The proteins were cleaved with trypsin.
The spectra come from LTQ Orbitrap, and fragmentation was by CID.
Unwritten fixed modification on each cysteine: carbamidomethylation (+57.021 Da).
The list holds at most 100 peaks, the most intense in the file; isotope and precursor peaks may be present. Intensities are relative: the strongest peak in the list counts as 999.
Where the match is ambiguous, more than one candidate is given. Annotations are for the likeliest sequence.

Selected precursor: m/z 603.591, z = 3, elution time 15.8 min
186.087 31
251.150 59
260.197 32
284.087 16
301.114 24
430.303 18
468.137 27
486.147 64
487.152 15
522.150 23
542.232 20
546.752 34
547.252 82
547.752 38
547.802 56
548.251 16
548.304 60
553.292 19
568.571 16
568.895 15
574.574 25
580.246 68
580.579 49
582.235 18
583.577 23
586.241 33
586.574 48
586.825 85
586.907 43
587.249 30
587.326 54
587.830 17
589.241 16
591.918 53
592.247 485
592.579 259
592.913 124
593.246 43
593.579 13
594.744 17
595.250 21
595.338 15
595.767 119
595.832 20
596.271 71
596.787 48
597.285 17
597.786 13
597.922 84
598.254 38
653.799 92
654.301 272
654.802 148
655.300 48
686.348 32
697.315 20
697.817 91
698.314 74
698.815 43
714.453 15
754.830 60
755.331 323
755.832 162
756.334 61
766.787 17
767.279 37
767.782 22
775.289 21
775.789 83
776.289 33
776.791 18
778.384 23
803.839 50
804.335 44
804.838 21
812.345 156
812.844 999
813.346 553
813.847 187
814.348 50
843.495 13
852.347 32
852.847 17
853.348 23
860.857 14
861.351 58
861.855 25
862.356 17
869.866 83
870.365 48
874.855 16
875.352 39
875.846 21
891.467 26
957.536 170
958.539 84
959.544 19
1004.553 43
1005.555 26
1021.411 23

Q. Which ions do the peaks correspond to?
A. 260.197 -> y2 | 547.252 -> y9++ | 596.787 -> y10++ | 654.301 -> y11++ | 697.817 -> y12++ | 754.830 -> y13++ | 812.345 -> y14++ | 186.087 -> b2 | 301.114 -> b3 | 775.289 -> b14++ | 803.839 -> y14-NH3++ | 860.857 -> y15-NH3++ | 284.087 -> b3-NH3 | 766.787 -> b14-NH3++ | 597.922 -> prec-NH3+++ | 547.752 -> y9++ M+1 | 548.251 -> y9++ M+2 | 597.285 -> y10++ M+1 | 597.786 -> y10++ M+2 | 598.254 -> prec-NH3+++ M+1 | 654.802 -> y11++ M+1 | 655.300 -> y11++ M+2 | 698.314 -> y12++ M+1 | 698.815 -> y12++ M+2 | 804.335 -> y14-NH3++ M+1 | 804.838 -> y14-NH3++ M+2

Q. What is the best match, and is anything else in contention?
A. ANDNSDVSTN(deam)DYHDIK
Probability: 85%
Competing matches: something else 15%

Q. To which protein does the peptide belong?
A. Acetyl-CoA carboxylase biotin carboxyl carrier protein subunit (CV021_08635, A0A7Z1S8W0), residues 61 to 76; it is shared, with other genes numbering 2.